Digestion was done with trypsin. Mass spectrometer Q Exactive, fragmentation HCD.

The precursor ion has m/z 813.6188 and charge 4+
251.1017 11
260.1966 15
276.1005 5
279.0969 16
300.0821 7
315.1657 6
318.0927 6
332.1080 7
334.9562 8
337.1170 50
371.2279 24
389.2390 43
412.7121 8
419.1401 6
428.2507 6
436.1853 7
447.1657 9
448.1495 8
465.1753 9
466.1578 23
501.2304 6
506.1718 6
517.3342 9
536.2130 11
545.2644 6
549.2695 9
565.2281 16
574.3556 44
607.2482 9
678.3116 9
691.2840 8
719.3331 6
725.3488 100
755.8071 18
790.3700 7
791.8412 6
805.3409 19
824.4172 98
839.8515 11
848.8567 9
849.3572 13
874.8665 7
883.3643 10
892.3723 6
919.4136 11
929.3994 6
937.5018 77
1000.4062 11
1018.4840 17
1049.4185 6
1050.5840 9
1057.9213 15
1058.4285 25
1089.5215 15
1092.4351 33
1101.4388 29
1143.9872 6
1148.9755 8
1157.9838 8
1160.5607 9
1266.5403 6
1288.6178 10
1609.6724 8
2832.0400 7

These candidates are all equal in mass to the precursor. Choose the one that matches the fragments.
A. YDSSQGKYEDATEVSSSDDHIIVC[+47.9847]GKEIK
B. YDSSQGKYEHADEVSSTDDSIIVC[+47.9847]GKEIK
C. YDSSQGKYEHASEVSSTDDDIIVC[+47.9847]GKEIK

Select B (YDSSQGKYEHADEVSSTDDSIIVC[+47.9847]GKEIK). Per candidate, the matched b and y ions number 14 for A, 22 for B and 15 for C.

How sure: fairly high, 90%
Fragment assignments:
a2	251.1017
y2	260.1966
b2	279.0969
internal-DDS-H2O	300.0821
internal-GKE	315.1657
internal-DDS	318.0927
internal-TDD	332.1080
internal-C[+47.9847]GK	337.1170
y3-H2O	371.2279
y3	389.2390
y7++	412.7121
internal-STDD	419.1401
internal-GKEI	428.2507
internal-VC[+47.9847]GK	436.1853
internal-C[+47.9847]GKE	466.1578
y4	517.3342
y5	574.3556
b12++	691.2840
y6	725.3488
b13++	755.8071
b14++	805.3409
y7	824.4172
b15-H2O++	839.8515
b15++	848.8567
b15++ isotope	849.3572
b16-H2O++	883.3643
b16++	892.3723
b8	929.3994
y8	937.5018
b18++	1000.4062
b19-NH3++	1049.4185
y9	1050.5840
b19++	1057.9213
b19++ isotope	1058.4285
b20-H2O++	1092.4351
b20++	1101.4388
b21-H2O++	1148.9755
b21++	1157.9838
b11	1266.5403
b14	1609.6724